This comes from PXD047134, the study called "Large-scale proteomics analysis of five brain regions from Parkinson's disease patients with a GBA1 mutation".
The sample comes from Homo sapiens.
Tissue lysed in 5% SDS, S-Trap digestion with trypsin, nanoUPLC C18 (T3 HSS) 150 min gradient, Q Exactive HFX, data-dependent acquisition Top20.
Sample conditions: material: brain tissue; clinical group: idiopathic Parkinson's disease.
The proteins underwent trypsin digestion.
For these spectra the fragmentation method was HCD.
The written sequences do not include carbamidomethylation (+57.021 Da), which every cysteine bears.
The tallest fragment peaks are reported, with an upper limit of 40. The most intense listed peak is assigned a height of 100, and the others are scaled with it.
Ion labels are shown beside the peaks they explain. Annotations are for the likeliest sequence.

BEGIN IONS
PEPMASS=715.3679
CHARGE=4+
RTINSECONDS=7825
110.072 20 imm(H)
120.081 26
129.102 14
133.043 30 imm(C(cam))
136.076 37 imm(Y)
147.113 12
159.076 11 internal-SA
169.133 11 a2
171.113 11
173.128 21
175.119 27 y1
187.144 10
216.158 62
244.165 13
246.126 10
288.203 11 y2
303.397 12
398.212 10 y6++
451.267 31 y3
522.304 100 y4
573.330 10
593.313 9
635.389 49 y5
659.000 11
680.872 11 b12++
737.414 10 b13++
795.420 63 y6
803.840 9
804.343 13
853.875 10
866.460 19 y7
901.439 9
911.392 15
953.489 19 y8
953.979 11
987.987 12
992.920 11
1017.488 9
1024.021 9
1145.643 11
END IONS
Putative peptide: PVHTTILNPHIHLMGDESACIAYIR
Certainty: 90%
Mods: only the fixed ones
Formula: C126H200N36O36S2
Calculated mass: 2857.4367 Da
Mass error: +2.0 ppm
Intensity explained: 57%
Cleavages seen: 10 of 24
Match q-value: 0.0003
Source protein: Calcium/calmodulin-dependent protein kinase type II subunit alpha (CAMK2A, Q9UQM7)
Position in protein: 409-433
Protein's organism: Homo sapiens